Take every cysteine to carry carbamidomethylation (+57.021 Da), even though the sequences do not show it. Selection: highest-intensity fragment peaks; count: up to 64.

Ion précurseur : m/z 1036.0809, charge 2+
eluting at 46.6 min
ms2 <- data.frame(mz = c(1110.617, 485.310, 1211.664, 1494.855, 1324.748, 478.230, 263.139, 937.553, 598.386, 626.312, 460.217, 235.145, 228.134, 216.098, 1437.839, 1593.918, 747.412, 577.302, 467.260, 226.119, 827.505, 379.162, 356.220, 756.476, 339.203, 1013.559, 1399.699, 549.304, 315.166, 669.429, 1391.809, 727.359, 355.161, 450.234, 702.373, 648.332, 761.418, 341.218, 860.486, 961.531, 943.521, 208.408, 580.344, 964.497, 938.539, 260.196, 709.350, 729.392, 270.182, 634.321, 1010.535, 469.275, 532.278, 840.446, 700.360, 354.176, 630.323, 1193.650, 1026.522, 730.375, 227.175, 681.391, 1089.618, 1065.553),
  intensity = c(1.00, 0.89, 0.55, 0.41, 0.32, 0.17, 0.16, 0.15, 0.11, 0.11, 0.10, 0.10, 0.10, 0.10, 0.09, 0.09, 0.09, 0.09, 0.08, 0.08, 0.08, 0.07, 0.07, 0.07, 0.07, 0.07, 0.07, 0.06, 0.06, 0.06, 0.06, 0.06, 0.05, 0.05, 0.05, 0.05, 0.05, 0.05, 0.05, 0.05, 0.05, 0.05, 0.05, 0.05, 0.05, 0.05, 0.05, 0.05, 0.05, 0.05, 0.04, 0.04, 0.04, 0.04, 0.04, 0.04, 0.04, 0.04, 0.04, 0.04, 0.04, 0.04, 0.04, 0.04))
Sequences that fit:
#1 VYSQVGLLTPGEASALPQIK, probability 99%
PTMs: none
Formula: C94H155N23O29
Calculated mass: 2070.1361 Da
Precursor mass error: +5.4 ppm
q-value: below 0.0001
Residues the ladder does not order: V1-Y2, S3-Q4, G11-E12, P17-Q18, I19-K20
What each peak is:
int(SQ): 216.098
int(PQ): 226.119
int(LL): 227.175
int(QV): 228.134
a2: 235.145
y2: 260.196
b2: 263.139
int(VGL): 270.182
int(SQV): 315.166
int(LPQ): 339.203
int(PGEA): 355.161
int(YSQ): 379.162
a4: 450.234
b4-H2O: 460.217
b4: 478.230
y4: 485.310
a5: 549.304
b5: 577.302
y5: 598.386
b6: 634.321
y6: 669.429
b7-H2O: 729.392
b7-NH3: 730.375
b7: 747.412
y7: 756.476
y8: 827.505
b8: 860.486
y9-H2O: 938.539
b9-H2O: 943.521
b9: 961.531
y10: 1013.559
y11: 1110.617
y12-H2O: 1193.650
y12: 1211.664
y13: 1324.748
y14: 1437.839
y15: 1494.855
y16: 1593.918

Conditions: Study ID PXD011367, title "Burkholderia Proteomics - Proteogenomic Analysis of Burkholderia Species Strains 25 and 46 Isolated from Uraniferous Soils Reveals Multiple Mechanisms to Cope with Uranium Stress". The origin of the sample is Burkholderia sp. H5.7(2011). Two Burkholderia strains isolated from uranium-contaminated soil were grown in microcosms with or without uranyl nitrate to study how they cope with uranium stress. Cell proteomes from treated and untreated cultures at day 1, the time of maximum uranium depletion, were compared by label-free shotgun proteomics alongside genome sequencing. Cell pellets lysed in SDS buffer with freeze-thaw and bead beating; SDS-PAGE lanes cut into four sections, in-gel trypsin digestion; nanoLC C18 60 min gradient, Q Exactive HF data-dependent MS/MS; three technical replicates. Conditions of this sample: strain: SRS-46; genome: SAMN08567954; material: cells; treatment: untreated (no uranium); dose: 0 µM uranium; time: 1 day; medium: 4 M medium with 0.04% yeast extract. The digest was prepared with trypsin.